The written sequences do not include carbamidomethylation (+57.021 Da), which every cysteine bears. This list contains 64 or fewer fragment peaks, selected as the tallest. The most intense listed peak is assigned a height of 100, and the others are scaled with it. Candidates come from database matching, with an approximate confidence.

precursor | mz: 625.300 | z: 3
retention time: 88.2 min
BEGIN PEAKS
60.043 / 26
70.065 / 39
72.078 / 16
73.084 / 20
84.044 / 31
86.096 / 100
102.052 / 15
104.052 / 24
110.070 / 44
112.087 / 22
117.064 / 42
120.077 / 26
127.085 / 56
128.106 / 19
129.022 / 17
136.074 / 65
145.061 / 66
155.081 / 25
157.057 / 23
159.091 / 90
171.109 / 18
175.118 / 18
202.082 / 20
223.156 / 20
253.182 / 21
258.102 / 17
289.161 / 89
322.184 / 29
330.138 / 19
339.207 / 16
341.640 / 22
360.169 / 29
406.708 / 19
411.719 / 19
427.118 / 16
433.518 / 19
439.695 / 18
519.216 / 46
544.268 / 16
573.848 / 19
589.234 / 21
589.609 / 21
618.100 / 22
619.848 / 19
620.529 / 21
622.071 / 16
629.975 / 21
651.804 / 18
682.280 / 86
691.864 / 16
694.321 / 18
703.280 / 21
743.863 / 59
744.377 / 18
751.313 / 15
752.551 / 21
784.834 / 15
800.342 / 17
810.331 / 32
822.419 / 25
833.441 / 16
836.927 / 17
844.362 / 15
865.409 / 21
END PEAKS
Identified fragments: [(84.044, "imm. E-H2O"), (86.096, "imm. L/I"), (110.070, "imm. H"), (112.087, "imm. R-NH3"), (117.064, "a2"), (136.074, "imm. Y"), (145.061, "b2"), (159.091, "imm. W"), (175.118, "y1"), (202.082, "b3"), (289.161, "y2"), (322.184, "int IAH"), (341.640, "y5 2+"), (411.719, "b8 2+"), (519.216, "y4"), (651.804, "y10 2+"), (682.280, "y5"), (743.863, "y12 2+"), (810.331, "y6"), (822.419, "b8"), (865.409, "y14 2+")]
Call: SGGWIAHILEQYDDNR, probability 0.99
Molecular formula: C82H120N24O27
Organism: Haloferax mediterranei
Order not fixed by the main ion series: S1-G2, I5-A6, H7-I8, L9-E10

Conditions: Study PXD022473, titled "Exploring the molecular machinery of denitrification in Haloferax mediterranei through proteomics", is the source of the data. Taxonomy: Haloferax mediterranei ATCC 33500. Protein digestion was performed with trypsin. The technique used to fragment the peptides was CID.